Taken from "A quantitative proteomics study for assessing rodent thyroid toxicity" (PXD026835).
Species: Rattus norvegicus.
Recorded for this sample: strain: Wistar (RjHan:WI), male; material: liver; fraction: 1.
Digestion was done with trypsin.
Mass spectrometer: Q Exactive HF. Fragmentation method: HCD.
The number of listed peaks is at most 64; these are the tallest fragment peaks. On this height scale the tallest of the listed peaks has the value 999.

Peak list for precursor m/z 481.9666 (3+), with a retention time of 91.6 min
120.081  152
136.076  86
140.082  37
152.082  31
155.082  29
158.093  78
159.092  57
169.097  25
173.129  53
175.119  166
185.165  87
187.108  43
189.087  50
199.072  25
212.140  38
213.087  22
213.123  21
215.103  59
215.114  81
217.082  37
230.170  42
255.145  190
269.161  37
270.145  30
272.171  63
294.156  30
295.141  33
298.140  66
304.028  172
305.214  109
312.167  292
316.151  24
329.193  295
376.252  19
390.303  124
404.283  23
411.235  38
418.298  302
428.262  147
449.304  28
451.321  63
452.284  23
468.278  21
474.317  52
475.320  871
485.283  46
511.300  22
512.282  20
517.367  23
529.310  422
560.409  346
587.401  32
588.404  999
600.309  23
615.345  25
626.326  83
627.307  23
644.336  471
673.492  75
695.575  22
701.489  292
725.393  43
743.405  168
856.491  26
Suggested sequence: [TMTpro]-LGLLVDTVGPR
How sure: 99%
Theoretical neutral mass: 1442.8782 Da | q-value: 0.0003
Fragment ions:
- GP internal, 155.082
- y1-NH3, 158.093
- y1, 175.119
- VD-CO internal, 187.108
- DT-CO internal, 189.087
- DT-H2O internal, 199.072
- VD internal, 215.103
- DT internal, 217.082
- y2-NH3, 255.145
- y2, 272.171
- VDT-H2O internal, 298.140
- whole tag, 305.214
- y3-NH3, 312.167
- VDT internal, 316.151
- y3, 329.193
- a1, 390.303
- y4-NH3, 411.235
- b1, 418.298
- y4, 428.262
- b2, 475.320
- y5-H2O, 511.300
- y5-NH3, 512.282
- y5, 529.310
- a3, 560.409
- b3, 588.404
- y6-H2O, 626.326
- y6-NH3, 627.307
- y6, 644.336
- a4, 673.492
- b4, 701.489
- y7-H2O, 725.393
- y7, 743.405
- y8, 856.491